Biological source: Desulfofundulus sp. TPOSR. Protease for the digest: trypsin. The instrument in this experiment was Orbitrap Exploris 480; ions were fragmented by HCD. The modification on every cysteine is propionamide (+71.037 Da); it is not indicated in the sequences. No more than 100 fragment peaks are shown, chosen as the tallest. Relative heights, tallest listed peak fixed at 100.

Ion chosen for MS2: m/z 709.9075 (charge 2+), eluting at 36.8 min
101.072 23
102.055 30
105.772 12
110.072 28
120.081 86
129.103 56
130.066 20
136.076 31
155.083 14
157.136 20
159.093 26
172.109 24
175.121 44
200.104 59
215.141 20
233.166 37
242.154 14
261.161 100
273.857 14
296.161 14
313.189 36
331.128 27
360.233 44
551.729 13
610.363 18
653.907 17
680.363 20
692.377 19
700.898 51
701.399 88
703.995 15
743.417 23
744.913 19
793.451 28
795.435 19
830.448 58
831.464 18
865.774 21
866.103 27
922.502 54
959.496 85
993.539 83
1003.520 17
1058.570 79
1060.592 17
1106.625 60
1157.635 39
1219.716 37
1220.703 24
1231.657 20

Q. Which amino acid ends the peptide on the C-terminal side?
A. That is arginine (R).

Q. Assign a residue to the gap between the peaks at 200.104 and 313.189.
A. Spacing 113.085 -> leucine or isoleucine (L/I), residue mass 113.084.

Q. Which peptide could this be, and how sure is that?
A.
1. QAILAELTEKFR (99%)

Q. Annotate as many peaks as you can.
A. a1 (101.07), E immonium (102.06), F immonium (120.08), a2 (172.11), y1 (175.12), b2 (200.10), LT internal (215.14), b3-NH3 (296.16), b3 (313.19), y10²⁺ (610.36), y5 (680.36), p-H2O²⁺ (700.90), p-NH3²⁺ (701.40), y6 (793.45), y7 (922.50), y8 (993.54), y9 (1106.63), y10 (1219.72)

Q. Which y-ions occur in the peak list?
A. y1, y5, y6, y7, y8, y9 and y10.

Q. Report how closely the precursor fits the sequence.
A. The theoretical m/z is 709.9037, which gives an error of +5.3 ppm.